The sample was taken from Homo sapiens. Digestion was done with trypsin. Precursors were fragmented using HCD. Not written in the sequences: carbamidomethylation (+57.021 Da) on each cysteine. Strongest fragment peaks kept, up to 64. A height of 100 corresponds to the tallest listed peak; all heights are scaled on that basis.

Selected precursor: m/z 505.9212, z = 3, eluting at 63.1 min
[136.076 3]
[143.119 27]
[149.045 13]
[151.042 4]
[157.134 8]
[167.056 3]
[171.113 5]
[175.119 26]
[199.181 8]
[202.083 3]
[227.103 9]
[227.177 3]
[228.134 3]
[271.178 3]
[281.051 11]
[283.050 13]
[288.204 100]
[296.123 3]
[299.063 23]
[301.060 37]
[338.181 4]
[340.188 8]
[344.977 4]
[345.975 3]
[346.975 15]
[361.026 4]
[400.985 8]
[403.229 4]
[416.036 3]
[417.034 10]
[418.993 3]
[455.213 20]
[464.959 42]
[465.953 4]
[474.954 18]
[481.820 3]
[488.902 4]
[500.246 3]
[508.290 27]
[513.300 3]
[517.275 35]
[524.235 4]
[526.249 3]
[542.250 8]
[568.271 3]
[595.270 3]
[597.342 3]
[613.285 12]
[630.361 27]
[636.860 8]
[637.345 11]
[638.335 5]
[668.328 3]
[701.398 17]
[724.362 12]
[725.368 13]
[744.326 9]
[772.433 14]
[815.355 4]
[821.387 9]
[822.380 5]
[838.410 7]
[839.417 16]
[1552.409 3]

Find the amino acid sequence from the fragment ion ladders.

In neutral form, the 3+ precursor at m/z 505.9212 has a mass of 1514.742 Da.

y series, C-terminal end first, starting from the mass of water plus a proton (19.018):
y1 175.119: +156.101 = R
y2 288.204: +113.085 = L/I
y3 403.229: +115.025 = D
y4 517.275: +114.046 = N
y5 630.361: +113.086 = L/I
y6 701.398: +71.037 = A
y7 772.433: +71.035 = A
Last y -> MH+ (whole peptide): 743.32 = a gap that this step does not resolve

Start at 1.007 (a proton) and follow the b series from the N-terminus:
b? 542.250: +541.243 = a gap that this step does not resolve
b? 613.285: +71.035 = A
b? 744.326: +131.041 = M
b? 815.355: +71.029 = A

Result: <541.243>AMAALNDLR, incomplete where a mass is shown. Leu and Ile weigh the same, so both are written L.

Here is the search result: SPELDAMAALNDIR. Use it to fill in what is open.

SPELD accounts for the 541.243 gap (calc. 541.238).
The peptide's calculated mass is 1514.740 Da.

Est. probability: 0.99
Annotation: 175.119 -> y1; 271.178 -> y2-NH3; 288.204 -> y2; 296.123 -> b3-H2O; 340.188 -> internal PEL; 403.229 -> y3; 455.213 -> internal PELD; 500.246 -> precursor-NH3^3+; 517.275 -> y4; 524.235 -> b5-H2O; 526.249 -> internal PELDA; 542.250 -> b5; 595.270 -> b6-H2O; 613.285 -> b6; 630.361 -> y5; 701.398 -> y6; 744.326 -> b7; 772.433 -> y7; 815.355 -> b8